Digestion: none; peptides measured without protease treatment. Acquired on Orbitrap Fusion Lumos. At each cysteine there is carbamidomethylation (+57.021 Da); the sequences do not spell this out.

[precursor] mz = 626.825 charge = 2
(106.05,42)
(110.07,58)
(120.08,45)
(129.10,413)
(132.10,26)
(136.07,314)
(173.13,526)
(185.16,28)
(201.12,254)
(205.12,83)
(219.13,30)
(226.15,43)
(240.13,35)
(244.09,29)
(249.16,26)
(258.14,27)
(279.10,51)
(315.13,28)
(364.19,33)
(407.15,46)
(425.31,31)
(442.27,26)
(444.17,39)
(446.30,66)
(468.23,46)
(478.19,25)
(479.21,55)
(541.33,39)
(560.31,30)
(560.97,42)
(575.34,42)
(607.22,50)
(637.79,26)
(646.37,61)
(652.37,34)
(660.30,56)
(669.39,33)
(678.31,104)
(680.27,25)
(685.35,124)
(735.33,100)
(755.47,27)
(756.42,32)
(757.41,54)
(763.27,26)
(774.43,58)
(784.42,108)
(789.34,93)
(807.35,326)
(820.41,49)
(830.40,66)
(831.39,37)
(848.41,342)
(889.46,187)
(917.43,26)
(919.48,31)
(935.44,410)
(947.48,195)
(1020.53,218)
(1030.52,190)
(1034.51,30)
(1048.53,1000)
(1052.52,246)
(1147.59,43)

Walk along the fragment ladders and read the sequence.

The uncharged mass of the precursor at m/z 626.825 (2+) is 1251.635 Da.

y-ion ladder, read starting at the C-terminus, from H2O plus a proton (19.018):
y1 106.05: +87.03 = S
y2 205.12: +99.07 = V
y4 446.30: +241.18 = maybe K + L/I; order not shown
y5 575.34: +129.04 = E
y6 646.37: +71.03 = A
y7 774.43: +128.06 = Q
y8 889.46: +115.03 = D
y9 1052.52: +163.06 = Y
Delta (MH+ - last y): 200.12 = maybe L/I + S, or T + V; order not shown

b ions read from the N-terminal end; the starting point is a proton (1.007):
b2 201.12: +200.11 = maybe L/I + S, or T + V; order not shown
b3 364.19: +163.07 = Y
b4 479.21: +115.02 = D
b6 678.31: +199.10 = maybe A + Q; order not shown
b7 807.35: +129.04 = E
b8 935.44: +128.09 = K
b9 1048.53: +113.09 = L/I
b10 1147.59: +99.06 = V
From the last b ion to the whole peptide (MH+, less water): 87.04 = S

Together the steps give [gap 200.11]YDQAEKLVS, with each open stretch written as its mass. L is written for L/I.

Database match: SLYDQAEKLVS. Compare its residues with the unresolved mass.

200.11 Da is SL, whose residues add up to 200.116.
Calculated mass 1251.635 Da; observed 1251.635 Da.

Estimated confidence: confident, 99%
Peak assignments:
- 106.05: y1
- 136.07: immonium Y
- 173.13: a2
- 201.12: b2
- 205.12: y2
- 240.13: internal EK-H2O
- 244.09: internal DQ
- 258.14: internal EK
- 279.10: internal YD
- 315.13: internal DQA
- 364.19: b3
- 407.15: internal YDQ
- 442.27: internal AEKL
- 444.17: internal DQAE
- 446.30: y4
- 468.23: b8²⁺
- 478.19: internal YDQA
- 479.21: b4
- 575.34: y5
- 646.37: y6
- 660.30: b6-H2O
- 678.31: b6
- 756.42: y7-H2O
- 757.41: y7-NH3
- 774.43: y7
- 789.34: b7-H2O
- 807.35: b7
- 889.46: y8
- 917.43: b8-H2O
- 935.44: b8
- 1020.53: a9
- 1030.52: b9-H2O
- 1034.51: y9-H2O
- 1048.53: b9
- 1052.52: y9
- 1147.59: b10